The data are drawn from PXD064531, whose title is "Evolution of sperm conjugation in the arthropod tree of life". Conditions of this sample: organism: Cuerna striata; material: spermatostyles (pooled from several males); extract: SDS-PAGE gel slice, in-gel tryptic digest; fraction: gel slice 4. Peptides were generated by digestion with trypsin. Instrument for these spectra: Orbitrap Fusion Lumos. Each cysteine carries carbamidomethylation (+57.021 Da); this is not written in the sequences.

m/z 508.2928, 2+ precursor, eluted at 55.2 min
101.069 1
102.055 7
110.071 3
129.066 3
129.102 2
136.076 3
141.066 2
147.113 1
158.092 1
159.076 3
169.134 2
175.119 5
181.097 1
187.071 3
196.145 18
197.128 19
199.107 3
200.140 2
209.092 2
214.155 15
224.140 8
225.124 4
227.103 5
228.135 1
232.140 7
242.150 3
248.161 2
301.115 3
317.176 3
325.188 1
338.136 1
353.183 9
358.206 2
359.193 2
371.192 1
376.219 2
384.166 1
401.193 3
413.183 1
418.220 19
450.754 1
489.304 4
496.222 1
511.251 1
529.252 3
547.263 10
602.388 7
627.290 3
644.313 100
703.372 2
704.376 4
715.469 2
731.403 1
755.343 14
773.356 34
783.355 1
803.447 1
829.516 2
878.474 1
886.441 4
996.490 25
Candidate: GENILLQTK (probable, 90%)
PTMs: none
Precursor mass error: +0.1 ppm
Intensity explained: 10%
Neutral mass: 1014.571 Da
Peak assignments: imm(E) (102.055) | y1-H2O (129.102) | y1 (147.113) | a2 (159.076) | b2 (187.071) | y2 (248.161) | b3 (301.115) | y3-H2O (358.206) | y3-NH3 (359.193) | y3 (376.219) | y4 (489.304) | y5 (602.388) | y6 (715.469) | y7 (829.516)
Probably mixed in: QIEPEWGR [z=2] - y1 (175.119) | y2 (232.140) | b2 (242.150) | b3 (371.192) | y3 (418.220) | y4 (547.263) | y5 (644.313) | y6 (773.356) | y7 (886.441)